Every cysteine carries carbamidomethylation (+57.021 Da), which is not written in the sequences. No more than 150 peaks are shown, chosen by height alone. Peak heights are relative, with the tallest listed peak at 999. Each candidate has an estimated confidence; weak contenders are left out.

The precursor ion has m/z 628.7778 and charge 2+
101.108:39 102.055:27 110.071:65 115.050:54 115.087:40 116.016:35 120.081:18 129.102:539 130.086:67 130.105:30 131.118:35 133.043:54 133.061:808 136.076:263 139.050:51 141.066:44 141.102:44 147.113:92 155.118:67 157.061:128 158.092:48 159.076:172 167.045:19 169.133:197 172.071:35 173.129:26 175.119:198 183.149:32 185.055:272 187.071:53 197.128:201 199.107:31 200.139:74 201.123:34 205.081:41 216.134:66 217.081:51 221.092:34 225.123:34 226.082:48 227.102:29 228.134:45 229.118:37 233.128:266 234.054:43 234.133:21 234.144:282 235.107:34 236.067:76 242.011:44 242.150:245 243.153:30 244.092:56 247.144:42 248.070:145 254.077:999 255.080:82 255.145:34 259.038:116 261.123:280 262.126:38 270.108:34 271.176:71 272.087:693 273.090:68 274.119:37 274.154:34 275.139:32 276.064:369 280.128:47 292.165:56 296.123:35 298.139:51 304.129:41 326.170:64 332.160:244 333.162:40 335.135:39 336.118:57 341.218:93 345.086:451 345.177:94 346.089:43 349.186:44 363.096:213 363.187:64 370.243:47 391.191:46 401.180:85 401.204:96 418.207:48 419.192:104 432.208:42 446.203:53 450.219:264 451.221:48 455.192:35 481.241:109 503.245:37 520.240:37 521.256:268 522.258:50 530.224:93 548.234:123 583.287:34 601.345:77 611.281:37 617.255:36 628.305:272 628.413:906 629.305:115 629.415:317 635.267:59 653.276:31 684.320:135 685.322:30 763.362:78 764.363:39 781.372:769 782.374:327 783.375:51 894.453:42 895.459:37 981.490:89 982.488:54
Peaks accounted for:
101.108	immonium K
102.055	immonium E
129.102	y1-18
130.086	y1-17
130.105	y1-18 iso1
133.043	immonium C(cam)
136.076	immonium Y
147.113	y1
216.134	y2-18
234.144	y2
248.070	a2
276.064	b2
332.160	internal PYA
333.162	internal PYA iso1
345.086	b3-18
345.177	y3-18
346.089	b3-18 iso1
363.096	b3
363.187	y3
391.191	y7^2
419.192	internal PYAS
432.208	y4-18
450.219	y4
451.221	y4 iso1
503.245	y5-18
521.256	y5
522.258	y5 iso1
548.234	internal PYASE
635.267	internal PYASES
684.320	y6
685.322	y6 iso1
763.362	y7-18
764.363	y7-18 iso1
781.372	y7
782.374	y7 iso1
783.375	y7 iso2
894.453	y8
895.459	y8 iso1
981.490	y9
982.488	y9 iso1
Matches: {"DCSLPYASESK": 0.99}
PTMs: only the fixed ones
Monoisotopic mass: 1255.5391 Da
Backbone bonds with an ion: 9 of 10
Source protein: Fibulin-1 (FBLN1, A0A3Q2GXX5)
Organism: Equus caballus
Measured neutral mass: 1255.541 Da
Residues whose order the peaks leave open: D1-C2

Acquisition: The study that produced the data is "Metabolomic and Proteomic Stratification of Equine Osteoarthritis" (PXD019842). This sample is of Equus caballus origin. Recorded for this sample: material: synovial fluid; extract: ProteoMiner depleted. Digestion: trypsin. Acquisition was done on Q Exactive.